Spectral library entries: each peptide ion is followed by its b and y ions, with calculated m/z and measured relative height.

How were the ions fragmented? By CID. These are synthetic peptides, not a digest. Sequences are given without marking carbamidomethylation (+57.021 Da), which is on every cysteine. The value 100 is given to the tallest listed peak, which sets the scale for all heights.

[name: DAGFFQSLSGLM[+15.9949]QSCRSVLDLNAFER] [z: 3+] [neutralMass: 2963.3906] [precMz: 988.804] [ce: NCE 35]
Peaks
pk 1645.698 1 b15
pk 1485.668 4 b14
pk 1398.636 4 b13
pk 1395.647 8 b25^2
pk 1389.671 6 y24^2
pk 1361.160 10 y23^2
pk 1331.125 4 b24^2
pk 1319.707 2 y11
pk 1287.626 58 y22^2
pk 1270.577 10 b12
pk 1257.591 8 b23^2
pk 1222.073 6 b22^2
pk 1214.091 49 y21^2
pk 1165.051 12 b21^2
pk 1163.605 8 y10
pk 1150.062 70 y20^2
pk 1123.542 9 b11
pk 1108.509 19 b20^2
pk 1106.546 45 y19^2
pk 1076.573 5 y9
pk 1050.996 53 b19^2
pk 1050.004 95 y18^2
pk 1010.458 4 b10
pk 1006.488 51 y17^2
pk 994.454 2 b18^2
pk 977.505 100 y8
pk 953.436 28 b9
pk 944.919 28 b17^2
pk 921.435 35 y15^2
pk 901.403 14 b16^2
pk 866.404 19 b8
pk 864.421 29 y7
pk 847.918 13 y14^2
pk 783.888 10 y13^2
pk 753.320 10 b7
pk 749.394 18 y6
pk 740.372 13 y12^2
pk 666.288 8 b6
pk 660.357 3 y11^2
pk 636.310 10 y5
pk 538.230 12 b5
pk 522.267 3 y4
pk 451.230 5 y3
pk 391.161 9 b4
pk 318.659 1 y5^2
pk 304.162 1 y2

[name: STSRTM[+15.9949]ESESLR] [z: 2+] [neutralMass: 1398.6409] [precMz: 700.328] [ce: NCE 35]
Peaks
pk 1225.536 25 b11
pk 1112.452 13 b10
pk 1025.420 52 b9
pk 968.435 22 y8
pk 896.378 5 b8
pk 867.388 6 y7
pk 809.346 47 b7
pk 720.352 12 y6
pk 680.303 10 b6
pk 656.812 8 y11^2
pk 613.272 6 b11^2
pk 606.288 4 y10^2
pk 591.310 100 y5
pk 556.730 6 b10^2
pk 533.268 8 b5
pk 504.278 12 y4
pk 448.693 5 b8^2
pk 432.220 13 b4
pk 405.177 8 b7^2
pk 375.235 64 y3
pk 340.655 3 b6^2
pk 288.203 4 y2

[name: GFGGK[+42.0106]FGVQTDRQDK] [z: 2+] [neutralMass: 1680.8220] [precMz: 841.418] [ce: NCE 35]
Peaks
pk 1535.724 15 b14
pk 1477.739 2 y13
pk 1420.718 10 y12
pk 1363.696 1 y11
pk 1292.638 13 b12
pk 1193.591 62 y10
pk 1136.537 35 b11
pk 1046.522 76 y9
pk 1021.510 14 b10
pk 989.501 22 y8
pk 920.462 10 b9
pk 890.433 45 y7
pk 812.908 7 y14^2
pk 792.404 18 b8
pk 768.365 37 b14^2
pk 762.374 40 y6
pk 739.373 100 y13^2
pk 710.863 20 y12^2
pk 693.336 9 b7
pk 682.352 10 y11^2
pk 661.326 17 y5
pk 646.823 3 b12^2
pk 636.314 17 b6
pk 597.299 8 y10^2
pk 546.299 70 y4
pk 523.765 1 y9^2
pk 511.259 1 b10^2
pk 495.254 1 y8^2
pk 489.246 19 b5
pk 460.735 7 b9^2
pk 390.198 4 y3
pk 319.140 3 b4
pk 262.140 4 y2

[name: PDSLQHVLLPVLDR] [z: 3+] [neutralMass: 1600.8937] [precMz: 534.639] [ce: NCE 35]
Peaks
pk 1003.557 14 b9
pk 924.588 3 y8
pk 890.473 12 b8
pk 825.519 35 y7
pk 777.389 5 b7
pk 752.928 16 y13^2
pk 714.398 4 b13^2
pk 712.435 22 y6
pk 695.414 25 y12^2
pk 678.321 19 b6
pk 651.898 2 y11^2
pk 600.343 28 b11^2
pk 599.351 100 y5
pk 595.356 1 y10^2
pk 550.809 2 b10^2
pk 541.262 3 b5
pk 502.298 45 y4
pk 462.797 2 y8^2
pk 445.740 38 b8^2
pk 413.203 1 b4
pk 403.230 9 y3
pk 389.198 43 b7^2
pk 356.721 6 y6^2
pk 339.664 22 b6^2
pk 300.119 33 b3
pk 213.087 7 b2
pk 175.119 3 y1

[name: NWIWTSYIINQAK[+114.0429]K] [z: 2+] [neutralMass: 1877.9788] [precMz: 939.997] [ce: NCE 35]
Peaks
pk 1732.881 9 b13
pk 1578.864 18 y12
pk 1490.743 6 b12
pk 1465.780 100 y11
pk 1419.706 6 b11
pk 1291.647 3 b10
pk 1279.700 79 y10
pk 1178.653 70 y9
pk 1177.604 13 b9
pk 1091.621 47 y8
pk 1064.520 20 b8
pk 951.436 5 b7
pk 928.557 49 y7
pk 882.975 40 y13^2
pk 866.944 8 b13^2
pk 815.473 81 y6
pk 789.936 34 y12^2
pk 788.373 5 b6
pk 733.394 19 y11^2
pk 702.389 97 y5
pk 701.341 18 b5
pk 640.354 5 y10^2
pk 600.293 20 b4
pk 589.830 1 y9^2
pk 588.346 17 y4
pk 464.782 1 y7^2
pk 460.288 15 y3
pk 414.214 67 b3
pk 389.251 16 y2
pk 301.130 19 b2

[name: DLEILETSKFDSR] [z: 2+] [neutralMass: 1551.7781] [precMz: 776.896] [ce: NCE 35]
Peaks
pk 1378.674 1 b12
pk 1324.674 5 y11
pk 1291.642 100 b11
pk 1195.632 16 y10
pk 1176.615 8 b10
pk 1082.548 77 y9
pk 1029.546 1 b9
pk 969.464 80 y8
pk 901.451 3 b8
pk 840.421 66 y7
pk 814.419 5 b7
pk 739.373 35 y6
pk 719.383 35 y12^2
pk 713.372 14 b6
pk 662.841 24 y11^2
pk 652.341 19 y5
pk 598.320 18 y10^2
pk 584.329 10 b5
pk 541.777 9 y9^2
pk 524.246 21 y4
pk 515.277 1 b9^2
pk 485.235 2 y8^2
pk 471.245 26 b4
pk 377.178 5 y3
pk 358.161 41 b3
pk 262.151 76 y2
pk 229.118 8 b2

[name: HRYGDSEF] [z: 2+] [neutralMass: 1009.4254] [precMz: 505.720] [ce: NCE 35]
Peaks
pk 873.374 5 y7
pk 845.354 19 b7
pk 717.273 13 y6
pk 716.311 4 b6
pk 629.279 19 b5
pk 514.252 1 b4
pk 497.188 29 y4
pk 457.231 2 b3
pk 423.180 100 b7^2
pk 382.161 2 y3
pk 315.143 8 b5^2
pk 295.129 3 y2
pk 294.167 16 b2
pk 166.086 7 y1

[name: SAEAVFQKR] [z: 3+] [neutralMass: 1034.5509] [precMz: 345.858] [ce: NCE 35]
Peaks
pk 474.767 12 y8^2
pk 439.248 100 y7^2
pk 374.727 14 y6^2
pk 289.674 2 y4^2
pk 288.119 1 b3
pk 159.076 9 b2